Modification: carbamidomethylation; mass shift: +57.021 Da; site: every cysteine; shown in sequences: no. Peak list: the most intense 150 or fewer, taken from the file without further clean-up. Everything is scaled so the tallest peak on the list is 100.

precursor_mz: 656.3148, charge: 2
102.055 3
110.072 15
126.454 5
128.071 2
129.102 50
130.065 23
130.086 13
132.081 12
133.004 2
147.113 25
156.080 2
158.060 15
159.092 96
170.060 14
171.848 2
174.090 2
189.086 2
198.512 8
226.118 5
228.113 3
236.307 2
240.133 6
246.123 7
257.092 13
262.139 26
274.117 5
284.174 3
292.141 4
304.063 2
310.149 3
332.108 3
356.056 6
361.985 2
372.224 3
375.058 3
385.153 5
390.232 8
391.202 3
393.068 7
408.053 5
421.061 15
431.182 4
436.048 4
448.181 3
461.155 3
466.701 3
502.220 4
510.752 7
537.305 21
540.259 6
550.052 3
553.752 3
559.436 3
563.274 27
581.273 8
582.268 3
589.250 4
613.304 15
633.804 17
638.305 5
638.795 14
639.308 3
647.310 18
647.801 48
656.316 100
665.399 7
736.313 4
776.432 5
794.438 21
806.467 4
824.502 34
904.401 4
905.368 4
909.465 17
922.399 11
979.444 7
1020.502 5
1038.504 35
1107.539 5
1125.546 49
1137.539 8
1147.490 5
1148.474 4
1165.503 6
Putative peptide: WSEDEKFKDK
Reliability: confident, 99%
Formula: C59H86N14O20; Explained intensity: 64%; Bond coverage: 9 of 9; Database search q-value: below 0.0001; Taxon: Sordaria macrospora; Observed mass: 1310.615 Da
Explained peaks: 656.32 -> precursor++ | 159.09 -> imm(W) | 129.10 -> y1-H2O+ | 1125.55 -> y9+ | 647.80 -> precursor-NH3++ | 1038.50 -> y8+ | 563.27 -> y9++ | 262.14 -> y2+ | 147.11 -> y1+ | 537.31 -> y4+ | 794.44 -> y6+ | 647.31 -> precursor-H2O++ | 909.47 -> y7+ | 130.09 -> y1-NH3+ | 922.40 -> b7+ | 390.23 -> y3+ | 246.12 -> a2+ | 510.75 -> y8-H2O++ | 665.40 -> y5+ | 1165.50 -> b9+ | 274.12 -> b2+ | 1107.54 -> y9-H2O+ | 1147.49 -> b9-H2O+ | 1020.50 -> y8-H2O+ | 385.15 -> b3-H2O+ | 776.43 -> y6-H2O+ | 1148.47 -> b9-NH3+ | 905.37 -> b7-NH3+ | 102.06 -> imm(E) | 372.22 -> y3-H2O+ | 332.11 -> internal SED

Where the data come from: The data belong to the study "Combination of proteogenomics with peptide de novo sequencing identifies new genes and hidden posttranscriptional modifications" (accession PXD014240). Species of origin: Sordaria macrospora. Sample conditions: strain: R19027 (wild type); genotype: wild type; genome: PRJNA391581; material: mycelium; time: 7 days; medium: BMM liquid medium; method: trypsin digestion, pH 8. The proteins had been digested by trypsin.